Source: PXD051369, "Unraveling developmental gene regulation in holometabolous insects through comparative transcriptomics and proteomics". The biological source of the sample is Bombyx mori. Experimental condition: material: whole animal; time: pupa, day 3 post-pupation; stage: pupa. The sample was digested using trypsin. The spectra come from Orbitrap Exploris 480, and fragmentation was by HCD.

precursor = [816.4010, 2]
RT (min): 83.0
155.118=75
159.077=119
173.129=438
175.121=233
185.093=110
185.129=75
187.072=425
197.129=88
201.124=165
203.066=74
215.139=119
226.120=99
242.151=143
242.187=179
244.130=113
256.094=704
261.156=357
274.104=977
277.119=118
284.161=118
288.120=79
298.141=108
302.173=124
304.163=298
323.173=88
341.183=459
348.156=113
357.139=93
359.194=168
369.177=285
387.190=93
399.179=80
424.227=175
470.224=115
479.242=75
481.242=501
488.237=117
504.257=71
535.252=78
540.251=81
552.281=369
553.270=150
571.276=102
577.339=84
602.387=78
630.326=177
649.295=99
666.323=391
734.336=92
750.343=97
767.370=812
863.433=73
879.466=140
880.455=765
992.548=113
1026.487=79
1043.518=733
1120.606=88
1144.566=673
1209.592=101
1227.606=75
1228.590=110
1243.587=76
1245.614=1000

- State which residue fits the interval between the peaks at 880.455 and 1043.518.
  A difference of 163.063 is observed; it matches tyrosine (Y), residue mass 163.063.

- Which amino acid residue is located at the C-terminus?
  That is lysine (K).

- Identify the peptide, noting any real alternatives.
  ADSITTYLTNAGYNK (99%)

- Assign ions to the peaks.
  159.08	a2
173.13	SI-CO internal
187.07	b2
197.13	IT-H2O internal
201.12	SI internal
203.07	DS internal
215.14	IT internal
244.13	y2-NH3
256.09	b3-H2O
261.16	y2
274.10	b3
284.16	SIT-H2O internal
302.17	SIT internal
359.19	a4
369.18	b4-H2O
387.19	b4
470.22	b5-H2O
481.24	y4
488.24	b5
535.25	y5-NH3
552.28	y5
571.28	b6-H2O
649.30	y6-NH3
666.32	y6
734.34	b7-H2O
750.34	y7-NH3
767.37	y7
863.43	y8-NH3
880.46	y8
1026.49	y9-NH3
1043.52	y9
1144.57	y10
1227.61	y11-H2O
1228.59	y11-NH3
1245.61	y11

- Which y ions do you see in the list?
  y2, y4, y5, y6, y7, y8, y9, y10 and y11.

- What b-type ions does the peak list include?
  b2, b3, b4 and b5.

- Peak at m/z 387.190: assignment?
  m/z 387.190 is b4: the first 4 residues (ADSI), charge 1+.

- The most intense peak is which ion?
  Identity of m/z 1245.614: y11 - the last 11 residues (TTYLTNAGYNK), charge 1+.